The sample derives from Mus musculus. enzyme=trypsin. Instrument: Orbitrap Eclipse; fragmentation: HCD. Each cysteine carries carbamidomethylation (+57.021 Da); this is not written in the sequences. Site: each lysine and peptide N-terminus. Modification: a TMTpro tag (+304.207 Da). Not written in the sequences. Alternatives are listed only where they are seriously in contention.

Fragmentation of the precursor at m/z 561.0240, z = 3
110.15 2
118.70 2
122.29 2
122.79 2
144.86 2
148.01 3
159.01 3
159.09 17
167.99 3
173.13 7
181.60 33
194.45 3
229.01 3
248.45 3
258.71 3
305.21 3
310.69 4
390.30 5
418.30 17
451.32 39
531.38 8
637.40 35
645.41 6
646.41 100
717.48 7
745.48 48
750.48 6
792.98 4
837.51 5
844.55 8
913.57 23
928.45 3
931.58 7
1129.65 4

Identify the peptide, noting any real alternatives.
LIDVVSLWK 99%

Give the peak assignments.
y(1) = 451.32, y(2) = 637.40, y(3) = 750.48, y(4) = 837.51, b(1) = 418.30, b(2) = 531.38, b(3) = 646.41, b(4) = 745.48, b(5) = 844.55, b(6) = 931.58, y(2)-17^2+ = 310.69, b(6)-18 = 913.57, a(1) = 390.30, a(4) = 717.48, imm W = 159.09, intact tag = 305.21

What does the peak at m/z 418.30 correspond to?
The m/z 418.30 peak is b(1), meaning the first residue (L), charge 1+.

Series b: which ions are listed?
b1, b2, b3, b4, b5 and b6.

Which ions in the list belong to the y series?
y1, y2, y3 and y4.

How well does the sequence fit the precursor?
Theoretical m/z = 561.0230, thus error = +1.8 ppm.